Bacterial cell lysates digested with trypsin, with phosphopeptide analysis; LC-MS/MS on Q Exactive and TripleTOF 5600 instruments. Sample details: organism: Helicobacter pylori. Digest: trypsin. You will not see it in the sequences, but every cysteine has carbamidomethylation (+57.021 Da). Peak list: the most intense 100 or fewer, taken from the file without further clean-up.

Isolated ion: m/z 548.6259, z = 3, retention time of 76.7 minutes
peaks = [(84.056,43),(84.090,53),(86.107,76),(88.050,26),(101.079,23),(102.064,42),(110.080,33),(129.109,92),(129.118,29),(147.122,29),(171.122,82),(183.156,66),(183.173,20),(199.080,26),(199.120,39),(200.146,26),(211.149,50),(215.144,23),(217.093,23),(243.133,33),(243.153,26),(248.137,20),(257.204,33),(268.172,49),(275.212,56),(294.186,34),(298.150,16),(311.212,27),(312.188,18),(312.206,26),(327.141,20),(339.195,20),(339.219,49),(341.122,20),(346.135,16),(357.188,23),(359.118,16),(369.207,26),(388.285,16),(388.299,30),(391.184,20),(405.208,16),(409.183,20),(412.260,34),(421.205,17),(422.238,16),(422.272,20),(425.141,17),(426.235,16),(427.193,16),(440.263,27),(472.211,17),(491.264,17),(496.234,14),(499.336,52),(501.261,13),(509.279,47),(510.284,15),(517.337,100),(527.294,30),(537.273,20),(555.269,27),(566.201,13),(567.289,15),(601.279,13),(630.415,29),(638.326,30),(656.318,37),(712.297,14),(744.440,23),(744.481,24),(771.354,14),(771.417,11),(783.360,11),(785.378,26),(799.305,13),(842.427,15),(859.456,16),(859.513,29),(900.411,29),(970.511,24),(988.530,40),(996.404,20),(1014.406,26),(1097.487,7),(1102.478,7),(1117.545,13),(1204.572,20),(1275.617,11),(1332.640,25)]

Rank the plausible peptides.
TPLGASEEDNIEIKK
Estimated confidence: 0.99

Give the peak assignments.
275.212 = y2, 388.285 = y3, 517.337 = y4, 630.415 = y5, 988.530 = y8, 1275.617 = y11, 638.326 = y11^2+, 1332.640 = y12, 312.188 = b3, 369.207 = b4, 656.318 = b7, 785.378 = b8, 900.411 = b9, 970.511 = y8-H2O, 294.186 = b3-H2O, 422.238 = b5-H2O, 509.279 = b6-H2O, 996.404 = b10-H2O, 359.118 = internal EDN, 426.235 = internal PLGAS, 510.284 = b6-H2O isotope

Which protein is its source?
Serine--tRNA ligase (serS, Q9ZJD9, Helicobacter pylori), residues 113 to 127.

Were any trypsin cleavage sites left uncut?
Yes: after K14 (1 in all).

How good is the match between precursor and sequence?
A theoretical m/z of 548.6211 puts the error at +8.8 ppm.